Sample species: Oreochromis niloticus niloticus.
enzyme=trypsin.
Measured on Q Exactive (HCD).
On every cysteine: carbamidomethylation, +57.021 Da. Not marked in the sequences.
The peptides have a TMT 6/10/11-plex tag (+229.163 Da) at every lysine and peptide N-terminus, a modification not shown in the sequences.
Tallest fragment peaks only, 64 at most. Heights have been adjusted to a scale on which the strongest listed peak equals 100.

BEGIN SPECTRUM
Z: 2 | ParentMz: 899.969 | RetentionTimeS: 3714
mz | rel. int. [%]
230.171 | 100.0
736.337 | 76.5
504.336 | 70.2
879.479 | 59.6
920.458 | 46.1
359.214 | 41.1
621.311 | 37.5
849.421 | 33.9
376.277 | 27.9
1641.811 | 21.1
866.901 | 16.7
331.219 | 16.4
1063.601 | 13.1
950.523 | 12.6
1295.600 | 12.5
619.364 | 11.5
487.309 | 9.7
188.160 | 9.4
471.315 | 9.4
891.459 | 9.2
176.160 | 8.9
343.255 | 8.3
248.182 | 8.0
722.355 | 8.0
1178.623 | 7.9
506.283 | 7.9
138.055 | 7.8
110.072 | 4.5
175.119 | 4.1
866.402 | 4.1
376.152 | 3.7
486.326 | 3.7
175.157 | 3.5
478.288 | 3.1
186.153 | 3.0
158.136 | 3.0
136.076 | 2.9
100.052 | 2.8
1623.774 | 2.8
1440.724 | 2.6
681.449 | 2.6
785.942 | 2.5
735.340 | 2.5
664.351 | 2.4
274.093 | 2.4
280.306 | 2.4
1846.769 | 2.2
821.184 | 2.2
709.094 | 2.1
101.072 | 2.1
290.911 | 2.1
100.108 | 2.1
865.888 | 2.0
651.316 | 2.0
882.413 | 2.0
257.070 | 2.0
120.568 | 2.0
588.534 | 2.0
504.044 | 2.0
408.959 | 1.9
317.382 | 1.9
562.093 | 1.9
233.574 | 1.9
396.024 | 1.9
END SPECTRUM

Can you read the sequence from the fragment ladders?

The precursor is at m/z 899.969, its charge is 2+, and its neutral mass is 1797.923 Da.

y ions in order from the C-terminus, measured from water plus a proton (19.018):
y1 376.277: +357.259 = K(+229.16)
y2 504.336: +128.059 = Q
y3 619.364: +115.028 = D
y5 879.479: +260.115 = a gap (could be L/I + M(+15.99), or P + Y, in either order)
y6 950.523: +71.044 = A
y7 1063.601: +113.078 = L/I
y8 1178.623: +115.022 = D
y10 1440.724: +262.101 = a gap (could be D + F, in either order)
Delta (MH+ - last y): 358.21 = E with the terminal +229.16

b fragments, read from the N-terminus, starting with one proton (1.007):
b1 359.214: +358.207 = E with the terminal +229.16
b2 506.283: +147.069 = F
b3 621.311: +115.028 = D
b4 736.337: +115.026 = D
b5 849.421: +113.084 = L/I
b6 920.458: +71.037 = A
b 1295.600: +375.142 = an unresolved gap
What remains between the final b ion and the whole peptide (MH+, less water)? 485.32 = a gap (could be K(+229.16) + Q, in either order)

Partial sequence: EFDDLA(260.115 Da)DQK. Mass does not tell L from I, so L stands for either.

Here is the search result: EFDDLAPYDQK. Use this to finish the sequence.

PY weighs 260.116, for the gap of 260.115.
Total: 1797.919 Da calculated, 1797.923 Da from the precursor.

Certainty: near certain, 99%
Peaks accounted for: imm Q at 101.07; imm Y at 136.08; intact tag at 230.17; a1+ at 331.22; b1+ at 359.21; int PYD at 376.15; y1+ at 376.28; a2+ at 478.29; y2-H2O+ at 486.33; y2-NH3+ at 487.31; y2+ at 504.34; b2+ at 506.28; y3+ at 619.36; b3+ at 621.31; b4+ at 736.34; b5+ at 849.42; y5+ at 879.48; precursor-NH3++ at 891.46; b6+ at 920.46; y6+ at 950.52; y7+ at 1063.60; y8+ at 1178.62; b9+ at 1295.60; y10+ at 1440.72